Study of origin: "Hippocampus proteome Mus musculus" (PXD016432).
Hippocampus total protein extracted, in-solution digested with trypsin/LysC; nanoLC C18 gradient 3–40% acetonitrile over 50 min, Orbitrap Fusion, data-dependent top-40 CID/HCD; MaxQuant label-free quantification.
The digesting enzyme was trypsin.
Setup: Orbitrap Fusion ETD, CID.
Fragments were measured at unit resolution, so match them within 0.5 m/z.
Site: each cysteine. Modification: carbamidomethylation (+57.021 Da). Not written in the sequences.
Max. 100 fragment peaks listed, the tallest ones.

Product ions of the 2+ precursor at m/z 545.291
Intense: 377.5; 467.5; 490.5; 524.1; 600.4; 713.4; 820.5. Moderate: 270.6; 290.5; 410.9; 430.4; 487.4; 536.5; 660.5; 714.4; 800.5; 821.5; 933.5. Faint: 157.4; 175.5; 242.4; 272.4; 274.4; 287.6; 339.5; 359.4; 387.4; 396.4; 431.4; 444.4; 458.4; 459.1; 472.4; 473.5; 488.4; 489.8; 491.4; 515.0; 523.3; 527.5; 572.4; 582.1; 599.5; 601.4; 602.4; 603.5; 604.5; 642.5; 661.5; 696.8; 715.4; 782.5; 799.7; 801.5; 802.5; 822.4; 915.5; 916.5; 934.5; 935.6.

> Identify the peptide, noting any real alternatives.
[Carbamyl]-LLCGLLSDR
Estimated confidence: 0.90
Alternatives: none

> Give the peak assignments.
| m/z | ion |
|---|---|
| 270.6 | b2 |
| 290.5 | y2 |
| 377.5 | y3 |
| 410.9 | y7^2+ |
| 430.4 | b3 |
| 431.4 | b3 isotope |
| 467.5 | y8^2+ |
| 487.4 | b4 |
| 488.4 | b4 isotope |
| 490.5 | y4 |
| 491.4 | y4 isotope |
| 536.5 | prec-H2O^2+ |
| 572.4 | a5 |
| 600.4 | b5 |
| 601.4 | b5 isotope |
| 603.5 | y5 |
| 604.5 | y5 isotope |
| 660.5 | y6 |
| 661.5 | y6 isotope |
| 713.4 | b6 |
| 714.4 | b6 isotope |
| 782.5 | b7-H2O |
| 800.5 | b7 |
| 801.5 | b7 isotope |
| 820.5 | y7 |
| 821.5 | y7 isotope |
| 933.5 | y8 |
| 934.5 | y8 isotope |

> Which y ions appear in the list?
y2, y3, y4, y5, y6, y7 and y8.

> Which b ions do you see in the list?
b2, b3, b4, b5, b6 and b7.

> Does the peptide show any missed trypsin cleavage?
No.

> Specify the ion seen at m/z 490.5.
At m/z 490.5 the ion is y4, which denotes the last 4 residues (LSDR), charge 1+.